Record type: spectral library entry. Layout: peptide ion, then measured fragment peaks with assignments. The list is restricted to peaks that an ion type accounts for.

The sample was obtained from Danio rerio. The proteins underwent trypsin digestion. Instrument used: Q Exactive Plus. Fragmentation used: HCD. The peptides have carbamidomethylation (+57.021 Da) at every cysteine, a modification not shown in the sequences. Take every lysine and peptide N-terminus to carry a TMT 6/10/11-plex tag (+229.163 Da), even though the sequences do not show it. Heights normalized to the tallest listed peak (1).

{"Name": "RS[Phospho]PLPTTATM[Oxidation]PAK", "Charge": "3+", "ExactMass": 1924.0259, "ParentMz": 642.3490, "mz": [230.1697, 272.6856, 277.1382, 376.2746, 382.2056, 447.3117, 455.2910, 472.2509, 522.7746, 544.3642, 558.2918, 568.8333, 608.8168, 609.3103, 609.6865, 621.0148, 627.4000, 636.3433, 682.3354, 691.3972, 728.4474, 763.4042, 799.4867, 1098.6375], "ab": [0.31, 0.18, 0.06, 0.32, 0.11, 0.15, 0.26, 0.08, 0.07, 1.00, 0.09, 0.08, 0.27, 0.11, 0.13, 0.23, 0.14, 0.06, 0.06, 0.08, 0.12, 0.08, 0.05, 0.07], "assignment": ["intact tag", "y3 2+", "b2 2+", "y1", "b4 2+", "y2", "b2-H3PO4", "b6-H2O 2+", "b7-H2O 2+", "y3", "b8-H2O 2+", "b9-H3PO4 2+", "b9-H2O 2+", "b9-NH3 2+", "prec-H3PO4 3+", "prec-CH4SO 3+", "y4-CH4SO", "prec-H2O 3+", "b10-H2O 2+", "y4", "y5-CH4SO", "b4", "y6-CH4SO", "y9-CH4SO"]}
Conf.: 99%

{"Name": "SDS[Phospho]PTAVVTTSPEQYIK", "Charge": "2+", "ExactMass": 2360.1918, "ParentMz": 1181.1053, "mz": [230.1693, 317.2010, 355.1595, 376.2741, 432.2274, 489.3578, 501.2484, 599.2251, 652.4199, 699.3476, 770.3850, 779.3135, 780.4781, 850.3500, 868.3618, 869.4517, 939.4326, 967.4291, 968.5215, 1006.5728, 1066.4982, 1069.5686, 1093.6053, 1132.1102, 1149.5327, 1170.6204, 1172.0924, 1194.6526, 1257.6501, 1295.7008, 1394.7689, 1493.8362, 1564.8746, 1762.9727, 1831.9999], "ab": [0.19, 0.04, 0.02, 0.31, 0.33, 0.11, 0.76, 0.06, 0.08, 0.02, 0.06, 0.06, 0.07, 0.05, 0.03, 0.09, 0.02, 0.09, 0.07, 0.18, 0.06, 0.02, 0.10, 1.00, 0.02, 0.02, 0.10, 0.07, 0.04, 0.14, 0.12, 0.06, 0.04, 0.12, 0.02], "assignment": ["intact tag", "b1", "int(PEQ)", "y1", "b2", "y2", "b3-H3PO4", "b3", "y3", "b5-H3PO4", "b6-H3PO4", "b5-H2O", "y4", "b6-H2O", "b6", "b7-H3PO4", "a7", "b7", "b8-H3PO4", "y6", "b8", "b9-H3PO4", "y7", "prec-H3PO4 2+", "b9-H2O", "b10-H3PO4", "prec-H2O 2+", "y8", "b11-H3PO4", "y9", "y10", "y11", "y12", "y14", "y15-H3PO4"]}
Conf.: 99%

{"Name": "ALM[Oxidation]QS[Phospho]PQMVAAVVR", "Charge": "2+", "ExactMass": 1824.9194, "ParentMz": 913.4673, "mz": [175.1185, 230.1696, 257.1602, 273.2116, 274.1862, 301.2063, 386.2954, 414.2901, 497.3274, 515.3287, 561.3255, 614.3962, 625.3838, 689.3848, 745.4391, 758.4042, 855.4639, 864.4756, 881.4650, 904.4568, 970.5471, 1039.5708, 1167.6273], "ab": [0.33, 0.63, 0.05, 0.16, 0.06, 0.43, 0.11, 0.31, 0.12, 0.12, 0.07, 0.08, 0.09, 0.07, 0.06, 0.35, 0.15, 1.00, 0.57, 0.06, 0.76, 0.07, 0.08], "assignment": ["y1", "intact tag", "y2-NH3", "a1", "y2", "b1", "a2", "b2", "b3-CH4SO", "y5", "b3", "y6", "b4-CH4SO", "b4", "y7", "b5-H3PO4", "b6-H3PO4", "prec-H3PO4 2+", "prec-CH4SO 2+", "prec-H2O 2+", "y9", "y10-H3PO4", "y11-H3PO4"]}
Conf.: 99%

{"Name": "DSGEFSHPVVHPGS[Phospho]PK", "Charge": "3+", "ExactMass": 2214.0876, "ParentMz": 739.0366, "mz": [110.0712, 169.1330, 197.1277, 209.1390, 230.1694, 235.1181, 237.1338, 271.6777, 296.1955, 345.1956, 376.2745, 397.7028, 417.2438, 433.2542, 457.2265, 466.2320, 473.3268, 486.2229, 495.2281, 515.7668, 534.7500, 542.3480, 543.7544, 564.8377, 593.2883, 599.3695, 613.8267, 618.2913, 642.8218, 696.4212, 706.3748, 711.3513, 765.3572, 794.3974, 822.8991, 824.3932, 833.4802, 834.3796, 852.3903, 932.5453, 961.4531, 971.4351, 989.4480, 1128.6670, 1157.5743, 1185.5688, 1284.6355, 1421.6973], "ab": [0.59, 0.09, 0.09, 0.06, 0.18, 0.16, 0.09, 0.06, 0.08, 0.08, 0.10, 0.09, 0.12, 0.13, 0.06, 0.10, 1.00, 0.17, 0.42, 0.04, 0.04, 0.32, 0.13, 0.23, 0.61, 0.17, 0.09, 0.15, 0.61, 0.81, 0.78, 0.48, 0.13, 0.25, 0.33, 0.07, 0.10, 0.13, 0.38, 0.07, 0.15, 0.09, 0.42, 0.06, 0.05, 0.11, 0.14, 0.05], "assignment": ["H immonium", "int(PV-CO)", "int(PV)", "int(VH-CO)", "intact tag", "int(HP)", "int(VH)", "y3-H3PO4 2+", "int(PVV)", "b1", "y1", "y5 2+", "y6-H3PO4 2+", "int(HPVV)", "y6-H2O 2+", "y6 2+", "y2", "b7-H2O 2+", "b7 2+", "y7 2+", "b8-H2O 2+", "y3-H3PO4", "b8 2+", "y9-H3PO4 2+", "b9 2+", "y4-H3PO4", "y9 2+", "b4", "b10 2+", "y5-H3PO4", "prec-H3PO4 3+", "b11 2+", "b5", "y5", "b14-H3PO4 2+", "a6", "y6-H3PO4", "b6-H2O", "b6", "y7-H3PO4", "a7", "b7-H2O", "b7", "y9-H3PO4", "a9", "b9", "b10", "b11"]}
Conf.: 99%